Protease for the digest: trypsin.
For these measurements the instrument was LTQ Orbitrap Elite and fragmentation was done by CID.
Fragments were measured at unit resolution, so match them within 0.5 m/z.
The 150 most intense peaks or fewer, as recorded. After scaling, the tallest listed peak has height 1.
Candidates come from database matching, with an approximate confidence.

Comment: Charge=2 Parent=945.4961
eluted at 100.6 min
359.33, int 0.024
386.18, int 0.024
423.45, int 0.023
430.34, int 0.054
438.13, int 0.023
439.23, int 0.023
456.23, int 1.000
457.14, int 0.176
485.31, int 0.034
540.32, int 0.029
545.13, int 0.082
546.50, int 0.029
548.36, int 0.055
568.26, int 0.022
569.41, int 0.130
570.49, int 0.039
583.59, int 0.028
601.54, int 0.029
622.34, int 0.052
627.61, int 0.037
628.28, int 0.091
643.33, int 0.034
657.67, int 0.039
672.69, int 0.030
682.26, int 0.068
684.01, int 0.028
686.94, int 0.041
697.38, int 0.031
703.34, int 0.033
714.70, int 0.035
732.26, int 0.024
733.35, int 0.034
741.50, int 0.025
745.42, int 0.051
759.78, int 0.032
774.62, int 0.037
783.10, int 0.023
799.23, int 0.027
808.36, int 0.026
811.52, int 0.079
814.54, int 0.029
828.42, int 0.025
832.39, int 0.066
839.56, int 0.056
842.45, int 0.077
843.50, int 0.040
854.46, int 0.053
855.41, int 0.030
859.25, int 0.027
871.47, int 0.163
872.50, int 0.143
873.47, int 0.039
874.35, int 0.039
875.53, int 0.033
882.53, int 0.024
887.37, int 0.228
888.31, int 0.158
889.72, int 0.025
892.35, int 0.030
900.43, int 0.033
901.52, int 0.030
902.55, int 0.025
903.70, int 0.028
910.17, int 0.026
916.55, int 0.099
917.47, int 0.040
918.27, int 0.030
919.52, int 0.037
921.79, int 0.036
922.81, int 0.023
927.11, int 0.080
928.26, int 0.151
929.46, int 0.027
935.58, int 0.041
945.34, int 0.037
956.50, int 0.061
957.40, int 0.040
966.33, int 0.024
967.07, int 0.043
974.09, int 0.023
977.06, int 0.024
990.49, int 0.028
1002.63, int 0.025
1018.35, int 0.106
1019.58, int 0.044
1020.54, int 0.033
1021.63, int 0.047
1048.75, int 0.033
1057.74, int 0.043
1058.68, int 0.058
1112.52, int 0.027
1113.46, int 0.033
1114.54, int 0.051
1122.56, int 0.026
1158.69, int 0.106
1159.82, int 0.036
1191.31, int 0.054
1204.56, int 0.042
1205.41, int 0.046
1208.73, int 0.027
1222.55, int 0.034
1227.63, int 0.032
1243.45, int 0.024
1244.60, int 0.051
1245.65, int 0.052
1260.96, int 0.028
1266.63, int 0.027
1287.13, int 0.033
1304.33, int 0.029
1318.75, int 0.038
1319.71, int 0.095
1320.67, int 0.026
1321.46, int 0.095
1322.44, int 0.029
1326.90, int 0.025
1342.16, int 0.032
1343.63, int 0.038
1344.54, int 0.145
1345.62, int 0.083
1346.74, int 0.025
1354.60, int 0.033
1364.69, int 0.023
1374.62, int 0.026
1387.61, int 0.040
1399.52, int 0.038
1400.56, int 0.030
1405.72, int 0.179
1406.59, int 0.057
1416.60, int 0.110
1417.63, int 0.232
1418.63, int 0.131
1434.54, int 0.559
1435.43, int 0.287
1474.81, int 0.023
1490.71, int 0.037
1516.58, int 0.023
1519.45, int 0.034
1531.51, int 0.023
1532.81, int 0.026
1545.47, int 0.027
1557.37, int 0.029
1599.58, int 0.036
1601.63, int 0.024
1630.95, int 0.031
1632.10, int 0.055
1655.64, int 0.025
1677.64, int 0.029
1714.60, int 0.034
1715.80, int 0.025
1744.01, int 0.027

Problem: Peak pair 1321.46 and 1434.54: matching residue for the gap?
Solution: Observed 113.08, residue mass 113.08, matched to leucine or isoleucine (L/I).

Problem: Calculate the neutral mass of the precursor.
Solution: 1888.978 Da, where the mass equals 2 times (m/z − 1.00728).

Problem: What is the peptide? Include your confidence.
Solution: IVSNASC(cam)TTNC(cam)IIPVIK (near certain, 98%)

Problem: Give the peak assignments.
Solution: 359.33 -> y3, 386.18 -> a4, 456.23 -> y4, 485.31 -> b5, 569.41 -> y5, 570.49 -> y5 M+1, 732.26 -> b7, 842.45 -> y7, 843.50 -> y7 M+1, 916.55 -> b9-H2O, 956.50 -> y8, 957.40 -> y8 M+1, 1158.69 -> y10, 1159.82 -> y10 M+1, 1321.46 -> b12, 1322.44 -> b12 M+1, 1405.72 -> y12, 1416.60 -> b13-H2O, 1417.63 -> b13-NH3, 1418.63 -> b13-NH3 M+1, 1434.54 -> b13, 1435.43 -> b13 M+1

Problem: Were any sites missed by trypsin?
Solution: Zero missed sites.

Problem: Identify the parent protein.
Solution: D-erythrose-4-phosphate dehydrogenase (epd, P0A9B8), residues 149 to 165.